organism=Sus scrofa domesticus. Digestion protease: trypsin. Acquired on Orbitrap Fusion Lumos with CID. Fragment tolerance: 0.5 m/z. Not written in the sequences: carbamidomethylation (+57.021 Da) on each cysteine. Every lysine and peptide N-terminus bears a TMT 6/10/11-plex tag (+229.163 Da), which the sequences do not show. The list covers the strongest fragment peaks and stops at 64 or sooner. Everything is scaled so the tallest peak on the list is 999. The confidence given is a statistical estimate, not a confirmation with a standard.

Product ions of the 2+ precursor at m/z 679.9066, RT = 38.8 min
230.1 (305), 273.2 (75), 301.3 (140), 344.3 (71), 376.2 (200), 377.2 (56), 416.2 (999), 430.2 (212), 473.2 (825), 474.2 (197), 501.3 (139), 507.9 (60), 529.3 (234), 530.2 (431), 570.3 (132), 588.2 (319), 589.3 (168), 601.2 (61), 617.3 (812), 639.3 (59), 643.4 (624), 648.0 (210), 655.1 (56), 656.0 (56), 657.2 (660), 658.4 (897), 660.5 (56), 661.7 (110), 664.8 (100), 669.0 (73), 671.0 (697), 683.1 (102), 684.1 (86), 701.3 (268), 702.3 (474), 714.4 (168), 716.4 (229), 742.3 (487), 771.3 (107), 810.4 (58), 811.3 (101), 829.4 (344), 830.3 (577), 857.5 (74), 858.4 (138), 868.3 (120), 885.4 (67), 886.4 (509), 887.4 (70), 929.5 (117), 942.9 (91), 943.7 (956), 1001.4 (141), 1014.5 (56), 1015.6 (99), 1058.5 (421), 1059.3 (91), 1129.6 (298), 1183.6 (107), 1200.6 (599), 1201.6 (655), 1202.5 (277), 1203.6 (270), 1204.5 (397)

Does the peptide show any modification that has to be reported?
No.

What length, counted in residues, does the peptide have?
Its length is 9 residues.

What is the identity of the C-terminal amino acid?
Lysine, written K.

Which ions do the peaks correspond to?
y1 +K at 376.2; y2 +P at 473.2; y3 +G at 530.2; y4 +S at 617.3; y5 +V at 716.4; y6 +N at 830.3; y7 +I at 943.7; y8 +D at 1058.5; b2 +AD at 416.2; b3 +I at 529.3; b4 +N at 643.4; b5 +V at 742.3; b6 +S at 829.4; b7 +G at 886.4; b6-18 at 811.3; b7-18 at 868.3; a1 at 273.2; a3 at 501.3; a5 at 714.4; a7 at 858.4; prec-18^2 at 671.0; y1 iso1 at 377.2; y2 iso1 at 474.2; b7 iso1 at 887.4

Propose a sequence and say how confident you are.
ADINVSGPK [confident]

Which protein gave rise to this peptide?
AHNAK nucleoprotein (AHNAK, A0ABB5UP96), residues 2122 to 2130; number of other genes with the same peptide: 15.

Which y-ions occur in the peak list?
y1, y2, y3, y4, y5, y6, y7 and y8.

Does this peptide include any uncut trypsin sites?
Count: 0.

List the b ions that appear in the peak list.
b2, b3, b4, b5, b6 and b7.